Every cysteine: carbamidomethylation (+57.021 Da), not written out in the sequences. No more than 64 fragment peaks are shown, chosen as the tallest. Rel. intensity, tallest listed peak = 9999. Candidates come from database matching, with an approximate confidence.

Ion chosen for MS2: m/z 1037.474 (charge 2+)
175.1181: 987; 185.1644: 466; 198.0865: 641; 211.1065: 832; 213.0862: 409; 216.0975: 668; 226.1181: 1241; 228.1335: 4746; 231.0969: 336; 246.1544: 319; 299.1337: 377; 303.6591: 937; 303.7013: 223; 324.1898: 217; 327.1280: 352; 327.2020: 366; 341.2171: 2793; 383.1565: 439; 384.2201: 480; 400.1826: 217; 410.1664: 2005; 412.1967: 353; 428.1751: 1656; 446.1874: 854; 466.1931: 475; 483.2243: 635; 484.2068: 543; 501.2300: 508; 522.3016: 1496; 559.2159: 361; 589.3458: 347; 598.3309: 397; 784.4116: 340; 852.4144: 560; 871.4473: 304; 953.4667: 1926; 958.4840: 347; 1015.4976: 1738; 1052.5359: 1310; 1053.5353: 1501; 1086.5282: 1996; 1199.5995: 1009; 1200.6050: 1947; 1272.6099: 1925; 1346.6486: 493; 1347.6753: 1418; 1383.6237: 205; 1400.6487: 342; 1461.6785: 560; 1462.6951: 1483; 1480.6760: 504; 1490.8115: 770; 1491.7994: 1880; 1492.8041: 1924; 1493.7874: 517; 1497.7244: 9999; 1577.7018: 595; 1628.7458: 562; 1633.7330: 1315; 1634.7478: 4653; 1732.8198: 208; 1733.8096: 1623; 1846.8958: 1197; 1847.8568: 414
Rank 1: ETNTMPQWAGSSWYFLR
Confidence in the match: 0.99
Alternatives: n/a
Molecular formula: C95H132N24O27S
Calculated mass: 2072.9414 Da
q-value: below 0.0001
Measured neutral mass: 2072.933 Da
Fragment annotation:
175.1181: 987 (y1); 185.1644: 466 (none); 198.0865: 641 (internal AGS-H2O); 211.1065: 832 (none); 213.0862: 409 (b2-H2O); 216.0975: 668 (internal AGS); 226.1181: 1241 (none); 228.1335: 4746 (none); 231.0969: 336 (b2); 246.1544: 319 (none); 299.1337: 377 (none); 303.6591: 937 (none); 303.7013: 223 (none); 324.1898: 217 (none); 327.1280: 352 (b3-H2O); 327.2020: 366 (none); 341.2171: 2793 (none); 383.1565: 439 (none); 384.2201: 480 (none); 400.1826: 217 (none); 410.1664: 2005 (none); 412.1967: 353 (internal PQW); 428.1751: 1656 (b4-H2O); 446.1874: 854 (b4); 466.1931: 475 (none); 483.2243: 635 (none); 484.2068: 543 (none); 501.2300: 508 (none); 522.3016: 1496 (none); 559.2159: 361 (b5-H2O); 589.3458: 347 (none); 598.3309: 397 (y4); 784.4116: 340 (y5); 852.4144: 560 (none); 871.4473: 304 (y6); 953.4667: 1926 (none); 958.4840: 347 (y7); 1015.4976: 1738 (y8); 1052.5359: 1310 (none); 1053.5353: 1501 (none); 1086.5282: 1996 (y9); 1199.5995: 1009 (none); 1200.6050: 1947 (none); 1272.6099: 1925 (y10); 1346.6486: 493 (none); 1347.6753: 1418 (none); 1383.6237: 205 (none); 1400.6487: 342 (none); 1461.6785: 560 (none); 1462.6951: 1483 (none); 1480.6760: 504 (none); 1490.8115: 770 (none); 1491.7994: 1880 (none); 1492.8041: 1924 (none); 1493.7874: 517 (none); 1497.7244: 9999 (y12); 1577.7018: 595 (none); 1628.7458: 562 (y13); 1633.7330: 1315 (none); 1634.7478: 4653 (none); 1732.8198: 208 (none); 1733.8096: 1623 (none); 1846.8958: 1197 (none); 1847.8568: 414 (none)
Probably mixed in: VQLVGDDFFVTNTDYLAR (2+, m/z 1037.02): b2 228.1335, y2 246.1544, b3 341.2171, y4 522.3016, y7 852.4144, y8 953.4667, y9 1052.5359, y10 1199.5995, y15 1732.8198

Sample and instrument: Taxonomy: Streptococcus mutans serotype C. Recorded for this sample: material: cytoplasmic membrane; medium: Terleckyj defined medium; genotype: wild type. Proteins were subjected to digestion with trypsin. Instrument for these spectra: Q Exactive HF.